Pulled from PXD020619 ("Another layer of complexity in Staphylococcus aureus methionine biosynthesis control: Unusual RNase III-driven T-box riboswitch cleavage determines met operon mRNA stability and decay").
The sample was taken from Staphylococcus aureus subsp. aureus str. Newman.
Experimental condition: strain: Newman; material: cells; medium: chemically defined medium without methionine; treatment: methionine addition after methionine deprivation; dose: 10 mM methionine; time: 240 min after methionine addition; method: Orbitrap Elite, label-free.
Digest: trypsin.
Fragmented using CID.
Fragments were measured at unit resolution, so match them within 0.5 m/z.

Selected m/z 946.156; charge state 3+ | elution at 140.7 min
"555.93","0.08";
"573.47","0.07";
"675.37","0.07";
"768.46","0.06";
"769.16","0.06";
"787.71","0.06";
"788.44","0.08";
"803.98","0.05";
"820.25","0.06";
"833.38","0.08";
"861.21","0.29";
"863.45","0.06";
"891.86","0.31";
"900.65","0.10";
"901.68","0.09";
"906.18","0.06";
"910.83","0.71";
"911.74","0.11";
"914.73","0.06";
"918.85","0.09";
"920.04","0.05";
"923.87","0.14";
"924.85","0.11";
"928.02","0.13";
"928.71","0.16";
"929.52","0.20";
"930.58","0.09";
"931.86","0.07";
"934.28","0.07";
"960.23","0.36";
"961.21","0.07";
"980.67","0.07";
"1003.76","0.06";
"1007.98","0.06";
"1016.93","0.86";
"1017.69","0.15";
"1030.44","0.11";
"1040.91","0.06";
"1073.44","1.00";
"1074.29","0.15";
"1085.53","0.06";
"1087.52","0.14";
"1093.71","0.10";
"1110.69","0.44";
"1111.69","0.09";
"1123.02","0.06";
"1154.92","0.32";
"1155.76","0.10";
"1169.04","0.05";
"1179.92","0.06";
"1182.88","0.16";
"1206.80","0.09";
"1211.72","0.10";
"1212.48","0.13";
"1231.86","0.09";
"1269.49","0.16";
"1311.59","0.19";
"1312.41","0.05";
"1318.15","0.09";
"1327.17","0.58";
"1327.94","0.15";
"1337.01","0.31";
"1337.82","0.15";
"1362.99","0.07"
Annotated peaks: 768.46 (y12(2+)), 803.98 (y13(2+) +A), 861.21 (y14(2+) +N), 910.83 (y15(2+) +V), 960.23 (y16(2+) +V), 1016.93 (y17(2+) +L), 1073.44 (y18(2+) +L), 1154.92 (y19(2+) +Y), 1211.72 (y20(2+) +N), 1269.49 (y21(2+) +D), 1327.17 (y22(2+) +D), 788.44 (b7-NH3)
Likeliest peptide: LADDNYLLVVNAANTEK(+57.02)DFNWILK
Assignment confidence: unlikely
Alternative assignments: LADDNYLLVVNAANTEKD(+57.02)FNWILK (unlikely); LADDNYLLVVNAANTE(+57.02)KDFNWILK (unlikely); LADDNYLLVVNAANTEKDFNWILK(+57.02) (unlikely)
These differ only in where the modification sits.